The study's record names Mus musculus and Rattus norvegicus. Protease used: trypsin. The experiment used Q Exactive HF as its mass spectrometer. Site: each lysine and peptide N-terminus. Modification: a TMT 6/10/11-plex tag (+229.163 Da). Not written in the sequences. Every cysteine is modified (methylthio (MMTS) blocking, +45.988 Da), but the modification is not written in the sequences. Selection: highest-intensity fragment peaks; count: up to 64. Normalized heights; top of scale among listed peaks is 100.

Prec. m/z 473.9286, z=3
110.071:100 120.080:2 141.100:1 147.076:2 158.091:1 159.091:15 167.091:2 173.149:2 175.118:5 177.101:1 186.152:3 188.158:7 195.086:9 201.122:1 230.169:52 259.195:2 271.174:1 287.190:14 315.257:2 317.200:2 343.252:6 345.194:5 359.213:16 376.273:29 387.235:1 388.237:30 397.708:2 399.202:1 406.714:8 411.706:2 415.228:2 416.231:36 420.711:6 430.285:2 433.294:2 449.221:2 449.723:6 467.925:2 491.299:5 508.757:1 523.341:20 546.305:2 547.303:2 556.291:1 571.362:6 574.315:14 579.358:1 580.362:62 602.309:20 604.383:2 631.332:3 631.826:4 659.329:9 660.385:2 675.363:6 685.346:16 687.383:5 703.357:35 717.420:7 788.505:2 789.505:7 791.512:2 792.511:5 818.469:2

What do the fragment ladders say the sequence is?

With m/z 473.9286 and charge 3+, the precursor has a neutral mass of 1418.764 Da.

The y-ion series, read from the C-terminus, with a start of 19.018 (water plus a proton):
y1 376.273: +357.255 = K(+229.16)
y2 523.341: +147.068 = F
y3 580.362: +57.021 = G
y4 717.420: +137.058 = H
y5 818.469: +101.049 = T
Mass difference, last y ion to MH+: 601.30 = tentatively W + W, after taking off the terminal +229.16

With a proton (1.007) as the starting point, the b ladder from the N-terminus reads:
b1 287.190: +286.183 = G with the terminal +229.16
b2 416.231: +129.041 = E
b3 602.309: +186.078 = W
b4 703.357: +101.048 = T

Matched peptide: GEWTHGFK. Calculated mass: 1418.771 Da.

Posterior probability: 99%
Explained peaks:
110.071  imm(H)
120.080  imm(F)
159.091  imm(W)
167.091  int(HG-CO)
195.086  int(HG)
230.169  intact tag
259.195  a1
287.190  b1
359.213  y4^2+
376.273  y1
388.237  a2
411.706  b5-H2O^2+
416.231  b2
420.711  b5^2+
449.221  b6^2+
467.925  prec-H2O^3+
523.341  y2
574.315  a3
580.362  y3
602.309  b3
675.363  a4
685.346  b4-H2O
703.357  b4
717.420  y4
818.469  y5